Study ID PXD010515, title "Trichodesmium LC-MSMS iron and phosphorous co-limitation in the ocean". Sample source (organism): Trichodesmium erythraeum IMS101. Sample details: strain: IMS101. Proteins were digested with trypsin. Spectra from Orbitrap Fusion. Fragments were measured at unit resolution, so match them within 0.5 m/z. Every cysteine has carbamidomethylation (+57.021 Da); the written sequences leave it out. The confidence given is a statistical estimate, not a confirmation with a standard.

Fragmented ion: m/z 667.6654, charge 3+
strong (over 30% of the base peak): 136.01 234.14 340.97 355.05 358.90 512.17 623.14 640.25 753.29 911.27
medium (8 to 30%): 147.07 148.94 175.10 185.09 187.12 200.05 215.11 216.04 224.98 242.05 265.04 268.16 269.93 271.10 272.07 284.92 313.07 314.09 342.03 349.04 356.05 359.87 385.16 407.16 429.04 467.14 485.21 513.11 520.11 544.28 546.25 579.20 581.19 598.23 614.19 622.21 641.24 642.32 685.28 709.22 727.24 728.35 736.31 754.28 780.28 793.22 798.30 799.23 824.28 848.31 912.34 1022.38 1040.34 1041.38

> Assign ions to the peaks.
136.01: immonium Y | 147.07: y1 | 175.10: y3(2+) | 187.12: a2 | 215.11: b2 | 234.14: y2 | 349.04: y3 | 467.14: b5-18 | 485.21: b5 | 512.17: y4 | 513.11: y4 M+1 | 581.19: b6-17 | 598.23: b6 | 622.21: y5-18 | 623.14: y5-17 | 640.25: y5 | 641.24: y5 M+1 | 727.24: b7 | 736.31: b14-18(2+) or y6-17 | 753.29: y6 | 754.28: y6 M+1 | 780.28: b8-18 | 798.30: b8 | 799.23: b8 M+1 | 824.28: y7 | 911.27: y8 | 912.34: y8 M+1 | 1040.34: y9 | 1041.38: y9 M+1

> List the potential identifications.
#1 LTAQALEAYESALQYDSK	0.99